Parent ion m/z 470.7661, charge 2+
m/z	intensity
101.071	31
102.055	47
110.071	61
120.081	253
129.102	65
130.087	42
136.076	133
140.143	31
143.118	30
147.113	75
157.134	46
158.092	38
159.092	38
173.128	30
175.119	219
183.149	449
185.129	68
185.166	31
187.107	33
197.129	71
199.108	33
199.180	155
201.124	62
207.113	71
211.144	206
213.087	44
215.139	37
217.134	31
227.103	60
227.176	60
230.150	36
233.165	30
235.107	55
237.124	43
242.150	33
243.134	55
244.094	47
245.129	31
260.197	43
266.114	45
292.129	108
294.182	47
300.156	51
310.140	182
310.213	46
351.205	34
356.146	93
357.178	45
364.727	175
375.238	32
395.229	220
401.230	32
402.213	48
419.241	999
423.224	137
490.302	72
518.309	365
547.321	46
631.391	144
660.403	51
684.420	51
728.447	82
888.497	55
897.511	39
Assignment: [Gln->pyro-Glu]-QTPIVPFR
Reliability: near certain
Mods: cyclisation to pyroglutamate on the N-terminus
Formula: C45H69N11O11
Calculated monoisotopic mass: 939.5178 Da
Mass error: -0.2 ppm
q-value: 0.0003
Organism: Homo sapiens
Order not shown by the fragments: Q1-T2, P6-F7
Ion assignments:
101.071	31	imm(Q)
102.055	47	unassigned
110.071	61	unassigned
120.081	253	imm(F)
129.102	65	unassigned
130.087	42	unassigned
136.076	133	unassigned
140.143	31	unassigned
143.118	30	unassigned
147.113	75	unassigned
157.134	46	unassigned
158.092	38	y1-17
159.092	38	unassigned
173.128	30	unassigned
175.119	219	y1
183.149	449	int PI-28
185.129	68	unassigned
185.166	31	unassigned
187.107	33	unassigned
197.129	71	int VP
199.108	33	int TP
199.180	155	unassigned
201.124	62	unassigned
207.113	71	unassigned
211.144	206	int PI
213.087	44	b2
215.139	37	unassigned
217.134	31	int PF-28
227.103	60	unassigned
227.176	60	unassigned
230.150	36	unassigned
233.165	30	unassigned
235.107	55	unassigned
237.124	43	unassigned
242.150	33	unassigned
243.134	55	unassigned
244.094	47	unassigned
245.129	31	int PF
260.197	43	unassigned
266.114	45	unassigned
292.129	108	b3-18
294.182	47	unassigned
300.156	51	unassigned
310.140	182	b3
310.213	46	int PIV
351.205	34	unassigned
356.146	93	unassigned
357.178	45	unassigned
364.727	175	y6^2
375.238	32	unassigned
395.229	220	a4
401.230	32	y3-18
402.213	48	y3-17
419.241	999	y3
423.224	137	b4
490.302	72	unassigned
518.309	365	y4
547.321	46	unassigned
631.391	144	y5
660.403	51	unassigned
684.420	51	unassigned
728.447	82	y6
888.497	55	unassigned
897.511	39	unassigned

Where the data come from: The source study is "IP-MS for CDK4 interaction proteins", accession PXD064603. Sample species: Homo sapiens. Flag immunoprecipitation-mass spectrometry was used to find proteins that interact with CDK4, seeking deubiquitinases that control CDK4 stability. HEK-293T cells were transfected with Flag-tagged CDK4 or an empty Flag vector and the anti-Flag pull-downs were compared. Experimental condition: strain: HEK-293T; material: cells; genotype: Flag empty vector; treatment: anti-Flag immunoprecipitation; time: 48 h after transfection; extract: Flag M2-agarose pull-down, SDS-PAGE. Cleaved with trypsin. Instrument used: Orbitrap Fusion Lumos. Fragmentation used: HCD.